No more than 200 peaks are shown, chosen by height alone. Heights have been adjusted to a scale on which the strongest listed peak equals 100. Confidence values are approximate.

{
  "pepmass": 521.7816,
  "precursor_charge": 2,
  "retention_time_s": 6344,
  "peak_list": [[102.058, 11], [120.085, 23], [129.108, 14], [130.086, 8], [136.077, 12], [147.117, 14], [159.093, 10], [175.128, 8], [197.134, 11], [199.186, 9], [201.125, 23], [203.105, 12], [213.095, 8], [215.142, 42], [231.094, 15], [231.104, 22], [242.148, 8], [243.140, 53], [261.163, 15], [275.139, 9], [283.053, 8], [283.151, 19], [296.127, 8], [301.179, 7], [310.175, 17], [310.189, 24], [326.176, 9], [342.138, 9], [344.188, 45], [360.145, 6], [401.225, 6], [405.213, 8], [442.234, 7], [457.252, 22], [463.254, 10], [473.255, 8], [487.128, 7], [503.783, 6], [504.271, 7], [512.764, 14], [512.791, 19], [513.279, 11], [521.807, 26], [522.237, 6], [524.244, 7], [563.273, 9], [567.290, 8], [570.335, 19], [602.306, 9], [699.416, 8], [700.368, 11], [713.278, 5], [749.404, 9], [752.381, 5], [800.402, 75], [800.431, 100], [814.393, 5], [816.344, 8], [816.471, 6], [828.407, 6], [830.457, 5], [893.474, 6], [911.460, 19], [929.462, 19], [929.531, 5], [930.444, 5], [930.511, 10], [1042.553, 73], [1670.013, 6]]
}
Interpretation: PMPFLFYK (85%); or QNTLLYYK (10%)
More than one peptide fits the precursor and some of the fragments.
Modified residues: none | Monoisotopic mass: 1041.5358 Da | Mass error: +12.3 ppm | Share of listed intensity explained: 22% | Backbone bonds with an ion: 5 of 7 | Stretches of unproven order: M2-F4
Labelled peaks for the leading candidate: imm(F) (120.085), y1-NH3 (130.086), imm(Y) (136.077), y1 (147.117), y2 (310.175), y3 (457.252), y7++ (473.255), parent-H2O++ (512.764), parent-NH3++ (513.279), y4 (570.335), y5-NH3 (700.368), parent (1042.553)

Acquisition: The sample originates from Mus musculus. Methanol whole-cell extracts of mouse intestinal tissue, dried and trypsin-digested, desalted; nanoLC on a 700 mm C18 ULTRON HF-ODS column with a TripleTOF 5600; label-free quantification with 2DICAL and a Mascot search. Enzymatic digestion was performed using trypsin. Data acquired on TripleTOF 5600.